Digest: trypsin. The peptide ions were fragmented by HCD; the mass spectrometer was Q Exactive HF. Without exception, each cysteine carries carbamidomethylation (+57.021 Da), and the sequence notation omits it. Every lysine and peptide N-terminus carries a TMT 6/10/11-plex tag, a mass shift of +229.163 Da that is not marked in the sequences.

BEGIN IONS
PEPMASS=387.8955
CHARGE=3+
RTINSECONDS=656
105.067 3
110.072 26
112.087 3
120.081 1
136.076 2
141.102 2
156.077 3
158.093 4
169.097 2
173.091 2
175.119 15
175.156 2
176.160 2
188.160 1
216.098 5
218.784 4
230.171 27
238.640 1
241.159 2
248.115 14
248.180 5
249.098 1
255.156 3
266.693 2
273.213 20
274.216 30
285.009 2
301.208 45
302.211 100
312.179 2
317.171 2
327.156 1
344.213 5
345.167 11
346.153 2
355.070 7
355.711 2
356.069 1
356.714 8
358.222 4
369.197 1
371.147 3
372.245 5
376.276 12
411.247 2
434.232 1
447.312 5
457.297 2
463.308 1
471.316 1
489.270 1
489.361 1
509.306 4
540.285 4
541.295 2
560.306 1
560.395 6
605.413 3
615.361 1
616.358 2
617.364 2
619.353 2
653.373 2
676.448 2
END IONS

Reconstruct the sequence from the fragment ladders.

Neutral precursor mass: 1160.665 Da, from m/z 387.8955 at charge 3+.

Beginning at water plus a proton (19.018), read the y ions from the C-terminus:
y1 175.119: +156.101 = R
y2 312.179: +137.060 = H
y3 411.247: +99.068 = V
y4 540.285: +129.038 = E
y5 653.373: +113.088 = L/I
Step from the last y ion to MH+: 508.30 = unidentified residues

For the b series, read from the N-terminus and start from a proton (1.007):
b1 301.208: +300.201 = A with the terminal +229.16
b2 372.245: +71.037 = A
b3 509.306: +137.061 = H

Match = AAHLEVHR, mass (calc.) = 1160.662 Da. Telling L from I takes more than these masses.

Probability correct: 0.99
Fragment matches: 175.12 (y1) | 312.18 (y2) | 411.25 (y3) | 540.29 (y4) | 653.37 (y5) | 301.21 (b1) | 372.25 (b2) | 509.31 (b3) | 255.16 (b3++) | 158.09 (y1-NH3) | 273.21 (a1) | 110.07 (imm(H)) | 112.09 (imm(R-NH3)) | 230.17 (whole tag)